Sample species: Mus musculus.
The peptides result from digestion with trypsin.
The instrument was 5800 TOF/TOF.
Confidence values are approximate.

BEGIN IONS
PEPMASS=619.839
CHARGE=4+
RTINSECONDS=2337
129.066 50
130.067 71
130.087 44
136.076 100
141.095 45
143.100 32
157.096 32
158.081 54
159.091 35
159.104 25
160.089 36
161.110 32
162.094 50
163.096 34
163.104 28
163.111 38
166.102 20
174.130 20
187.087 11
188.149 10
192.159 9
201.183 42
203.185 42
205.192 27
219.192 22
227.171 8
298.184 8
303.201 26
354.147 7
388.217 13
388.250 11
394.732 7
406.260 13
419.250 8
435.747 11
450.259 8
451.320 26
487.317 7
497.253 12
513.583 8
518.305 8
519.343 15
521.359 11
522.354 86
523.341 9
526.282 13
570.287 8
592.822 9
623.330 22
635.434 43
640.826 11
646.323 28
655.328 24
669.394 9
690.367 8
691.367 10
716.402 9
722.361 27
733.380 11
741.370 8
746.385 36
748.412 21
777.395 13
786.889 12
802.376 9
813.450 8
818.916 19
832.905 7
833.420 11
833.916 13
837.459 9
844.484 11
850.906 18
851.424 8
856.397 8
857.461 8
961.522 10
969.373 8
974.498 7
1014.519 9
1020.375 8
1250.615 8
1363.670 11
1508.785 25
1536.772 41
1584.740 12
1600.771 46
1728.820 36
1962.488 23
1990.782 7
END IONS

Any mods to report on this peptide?
Yes; an iTRAQ 8-plex tag on the N-terminus, oxidation on M5 and an iTRAQ 8-plex tag on K15.

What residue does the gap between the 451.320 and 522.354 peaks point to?
With a residue mass of 71.037, alanine (A) matches the gap of 71.034.

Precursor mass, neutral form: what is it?
Evaluating 4 × (m/z − 1.00728) gives 2475.327 Da.

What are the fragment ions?
y1 +K[iTRAQ8plex] = 451.320, y2 +A = 522.354, y3 +I = 635.434, b1 +[iTRAQ8plex]-T = 406.260, b2 +L = 519.343, b4 +ND = 748.412, b6²⁺ +M[Oxidation]R = 526.282, b10 = 1600.771, b11 +Q = 1728.820, b8-NH3²⁺ = 646.323, b11-NH3²⁺ = 856.397, Y immonium = 136.076

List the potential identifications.
[iTRAQ8plex]-TLNDM[Oxidation]RQEYEQLIAK[iTRAQ8plex] (99%)

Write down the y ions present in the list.
y1, y2 and y3.

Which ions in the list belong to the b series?
b1, b2, b4, b6, b10 and b11.

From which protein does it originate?
Keratin, type I cytoskeletal 9 (KRT9, P35527, Homo sapiens), residues 322 to 336.

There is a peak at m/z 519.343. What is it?
m/z 519.343 = b2; the first 2 residues (TL), charge 1+.